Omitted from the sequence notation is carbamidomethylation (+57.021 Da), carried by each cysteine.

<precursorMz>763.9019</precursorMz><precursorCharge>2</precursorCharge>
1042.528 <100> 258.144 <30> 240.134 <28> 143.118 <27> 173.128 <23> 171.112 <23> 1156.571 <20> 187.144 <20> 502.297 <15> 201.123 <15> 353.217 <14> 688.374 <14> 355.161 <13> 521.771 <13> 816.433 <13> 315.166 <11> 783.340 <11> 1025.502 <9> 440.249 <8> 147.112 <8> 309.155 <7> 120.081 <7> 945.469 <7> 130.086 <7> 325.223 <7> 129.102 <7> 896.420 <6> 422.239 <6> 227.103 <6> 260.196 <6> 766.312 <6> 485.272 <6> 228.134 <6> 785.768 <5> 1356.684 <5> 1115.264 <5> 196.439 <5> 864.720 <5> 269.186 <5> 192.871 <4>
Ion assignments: 1042.53 (y_8), 258.14 (b_3), 240.13 (b_3-18), 143.12 (a_2), 173.13 (internal IS-28), 171.11 (b_2), 1156.57 (y_9), 502.30 (y_4), 201.12 (internal IS), 353.22 (b_4-18), 688.37 (y_5), 355.16 (internal PEQ), 521.77 (y_8(2+)), 816.43 (y_6), 315.17 (internal SLN), 783.34 (internal PEQWNQ), 1025.50 (b_9), 147.11 (y_1), 945.47 (y_7), 130.09 (y_1-17), 129.10 (y_1-18), 227.10 (internal PE), 260.20 (y_2), 485.27 (b_5), 228.13 (internal LN), 1356.68 (y_11)
Peptide: GISLNPEQWNQLK
Confidence: 99%
Mods: none
Precursor error: +0.2 ppm
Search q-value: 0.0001
Protein: Activated RNA polymerase II transcriptional coactivator p15 (sub1, A0A671VEF8)
Neutral mass: 1525.789 Da
Residues the ladder does not order: G1-I2, N10-Q11

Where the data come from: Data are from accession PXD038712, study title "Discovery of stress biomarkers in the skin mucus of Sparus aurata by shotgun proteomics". Organism of origin: Sparus aurata. Gilthead seabream were exposed to mild and more intense levels of different stressors (overcrowding, repeated net-handling, hypoxia) in triplicate tanks, with four fish per tank sampled. Skin mucus proteomes were profiled by shotgun proteomics to find minimally invasive stress biomarkers and stress-related pathway changes. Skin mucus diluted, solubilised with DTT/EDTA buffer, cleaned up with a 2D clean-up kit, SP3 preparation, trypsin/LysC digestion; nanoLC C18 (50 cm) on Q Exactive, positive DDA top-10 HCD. The sample: material: skin mucus; treatment: hypoxia. The proteins underwent trypsin digestion. The experiment used Q Exactive as its mass spectrometer.